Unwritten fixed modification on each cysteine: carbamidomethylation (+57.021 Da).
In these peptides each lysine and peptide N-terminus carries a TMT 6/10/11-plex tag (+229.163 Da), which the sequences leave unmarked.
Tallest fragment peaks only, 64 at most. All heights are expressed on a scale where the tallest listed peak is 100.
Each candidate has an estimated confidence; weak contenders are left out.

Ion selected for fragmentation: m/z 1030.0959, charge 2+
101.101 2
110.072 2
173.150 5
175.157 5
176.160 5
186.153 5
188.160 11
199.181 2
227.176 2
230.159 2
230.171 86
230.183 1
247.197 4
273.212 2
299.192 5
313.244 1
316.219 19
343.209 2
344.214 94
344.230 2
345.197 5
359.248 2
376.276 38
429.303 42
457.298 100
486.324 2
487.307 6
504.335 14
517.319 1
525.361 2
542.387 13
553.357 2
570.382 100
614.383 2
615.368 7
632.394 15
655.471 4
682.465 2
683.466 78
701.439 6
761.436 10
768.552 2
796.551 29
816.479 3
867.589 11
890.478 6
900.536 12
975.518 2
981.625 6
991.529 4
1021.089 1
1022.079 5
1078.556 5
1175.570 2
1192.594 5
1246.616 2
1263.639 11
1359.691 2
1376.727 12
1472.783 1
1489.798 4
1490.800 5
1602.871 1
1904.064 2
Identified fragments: {"376.276": "y1", "504.335": "y2", "632.394": "y3", "761.436": "y4", "890.478": "y5", "991.529": "y6", "1078.556": "y7", "1192.594": "y8", "1263.639": "y9", "1376.727": "y10", "1489.798": "y11", "344.214": "b1", "457.298": "b2", "570.382": "b3", "683.466": "b4", "796.551": "b5", "867.589": "b6", "981.625": "b7", "359.248": "y1-NH3", "486.324": "y2-H2O", "487.307": "y2-NH3", "614.383": "y3-H2O", "615.368": "y3-NH3", "1175.570": "y8-NH3", "1246.616": "y9-NH3", "1359.691": "y10-NH3", "1472.783": "y11-NH3", "553.357": "b3-NH3", "316.219": "a1", "429.303": "a2", "542.387": "a3", "655.471": "a4", "768.552": "a5", "1021.089": "precursor-H2O 2+", "199.181": "internal-LL-CO", "227.176": "internal-LL", "230.171": "intact tag", "1490.800": "y11 M+1"}
Hits: {"NLLLLANSTEEQQK": "99%"}
Elemental formula: C84[13C]8H157N21[15N]2O29
Calculated mass: 2058.1727 Da
Mass error: +2.2 ppm
Matched intensity: 89%
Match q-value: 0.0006
From protein: Rho-associated protein kinase 2 (Rock2, P70336)
Observed mass: 2058.177 Da
Residues whose order the peaks leave open: none

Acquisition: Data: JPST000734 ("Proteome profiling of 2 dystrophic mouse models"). The sample material stems from Mus musculus. Sample conditions: strain: C57BL/6 background; material: tibialis anterior muscle; health: mixed: healthy and Duchenne muscular dystrophy models; time: 80 weeks of age; multiplexed genotypes: wild type, mdx, mdx52 (3 mice each); fraction: IEF fraction 56. Digestion protease: trypsin. Spectra were acquired by HCD fragmentation; the instrument was Q Exactive.